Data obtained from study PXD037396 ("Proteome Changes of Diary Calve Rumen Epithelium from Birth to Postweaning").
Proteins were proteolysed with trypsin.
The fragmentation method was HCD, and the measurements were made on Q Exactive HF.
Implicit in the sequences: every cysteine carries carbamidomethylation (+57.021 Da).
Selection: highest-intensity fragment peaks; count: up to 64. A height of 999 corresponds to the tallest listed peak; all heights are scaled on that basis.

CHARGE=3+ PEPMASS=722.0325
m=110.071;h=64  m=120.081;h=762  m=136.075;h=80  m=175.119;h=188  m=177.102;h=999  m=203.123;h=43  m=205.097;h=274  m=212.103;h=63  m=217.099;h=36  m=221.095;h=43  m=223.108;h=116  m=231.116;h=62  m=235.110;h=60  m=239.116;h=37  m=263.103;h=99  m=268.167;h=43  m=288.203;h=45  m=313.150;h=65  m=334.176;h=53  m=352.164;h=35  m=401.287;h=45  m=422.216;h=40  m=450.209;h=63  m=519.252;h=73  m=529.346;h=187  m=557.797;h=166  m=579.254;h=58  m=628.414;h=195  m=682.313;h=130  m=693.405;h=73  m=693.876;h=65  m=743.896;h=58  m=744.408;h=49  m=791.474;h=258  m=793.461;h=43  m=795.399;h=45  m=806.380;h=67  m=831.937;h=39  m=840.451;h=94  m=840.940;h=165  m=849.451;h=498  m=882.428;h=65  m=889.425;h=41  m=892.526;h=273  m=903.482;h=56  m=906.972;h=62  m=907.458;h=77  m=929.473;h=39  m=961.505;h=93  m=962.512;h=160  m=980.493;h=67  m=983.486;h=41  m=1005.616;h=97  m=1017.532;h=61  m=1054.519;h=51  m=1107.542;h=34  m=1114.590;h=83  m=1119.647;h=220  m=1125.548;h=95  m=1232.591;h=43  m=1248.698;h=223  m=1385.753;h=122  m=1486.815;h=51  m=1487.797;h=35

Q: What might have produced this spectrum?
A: GFFDPNTHENLTYVQLLR (99%)

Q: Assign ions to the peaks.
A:
  175.119 y1
  288.203 y2
  401.287 y3
  529.346 y4
  628.414 y5
  791.474 y6
  892.526 y7
  1005.616 y8
  1119.647 y9
  1248.698 y10
  1385.753 y11
  1486.815 y12
  743.896 y12++
  849.451 y14++
  906.972 y15++
  980.493 y16++
  205.097 b2
  352.164 b3
  840.451 y14-H2O++
  840.940 y14-NH3++
  177.102 a2
  212.103 int(PN)
  239.116 int(TH)
  263.103 int(FD)
  313.150 int(PNT)
  450.209 int(PNTH)
  579.254 int(PNTHE)
  110.071 imm(H)
  120.081 imm(F)
  136.075 imm(Y)

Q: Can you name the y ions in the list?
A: y1, y2, y3, y4, y5, y6, y7, y8, y9, y10, y11, y12, y14, y15 and y16.

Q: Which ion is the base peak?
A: The ion observed at m/z 177.102 is a2. It represents the first 2 residues (GF), charge 1+, minus CO.

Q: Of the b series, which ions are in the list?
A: b2 and b3.

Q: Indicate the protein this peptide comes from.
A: Epiplakin 1 (EPPK1, A0A3Q1LMV9), residues 2383 to 2400.